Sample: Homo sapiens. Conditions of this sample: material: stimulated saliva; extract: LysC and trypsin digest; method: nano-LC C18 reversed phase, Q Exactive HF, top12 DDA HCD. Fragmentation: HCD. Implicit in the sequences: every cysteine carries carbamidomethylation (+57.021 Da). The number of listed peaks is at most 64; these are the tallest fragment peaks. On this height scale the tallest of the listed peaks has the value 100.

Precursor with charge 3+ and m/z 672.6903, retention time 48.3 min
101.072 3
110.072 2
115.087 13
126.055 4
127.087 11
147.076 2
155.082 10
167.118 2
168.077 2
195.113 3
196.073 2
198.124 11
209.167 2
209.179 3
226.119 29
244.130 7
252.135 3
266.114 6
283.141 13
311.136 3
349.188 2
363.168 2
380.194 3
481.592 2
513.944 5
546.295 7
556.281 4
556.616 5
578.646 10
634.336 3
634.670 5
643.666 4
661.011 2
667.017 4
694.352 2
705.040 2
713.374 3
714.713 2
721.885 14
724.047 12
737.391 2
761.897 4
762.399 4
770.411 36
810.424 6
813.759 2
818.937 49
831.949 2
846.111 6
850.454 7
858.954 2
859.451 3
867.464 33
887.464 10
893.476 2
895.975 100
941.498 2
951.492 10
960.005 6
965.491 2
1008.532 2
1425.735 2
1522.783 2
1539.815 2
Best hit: PQGPPPPPQGGRPPRPAQGQ
Conf.: 90%
Next best: none found
Monoisotopic mass: 2015.0449 Da
Protein: Basic salivary proline-rich protein 4 (PRB4, P10163)
Organism: Homo sapiens
Residues the ladder does not order: P7-R12, P13-G19
Fragment annotation: imm. Q 101.07; int GP-CO 127.09; y1 147.08; int GP 155.08; int PP-CO 167.12; int PP 195.11; a2 198.12; b2 226.12; int GPP 252.14; b3-NH3 266.11; b3 283.14; int GPPP 349.19; b4-NH3 363.17; b4 380.19; y17+++ 578.65; prec-NH3+++ 667.02; y14-NH3++ 713.37; y14++ 721.89; y15-NH3++ 761.90; y15-NH3++ 13C 762.40; y15++ 770.41; y16-NH3++ 810.42; y16++ 818.94; y8 850.45; y17-NH3++ 858.95; y17-NH3++ 13C 859.45; y17++ 867.46; y18-NH3++ 887.46; y18++ 895.98; y19-NH3++ 951.49; y19++ 960.01; prec++ 1008.53; y14-NH3 1425.74; y15-NH3 1522.78; y15 1539.82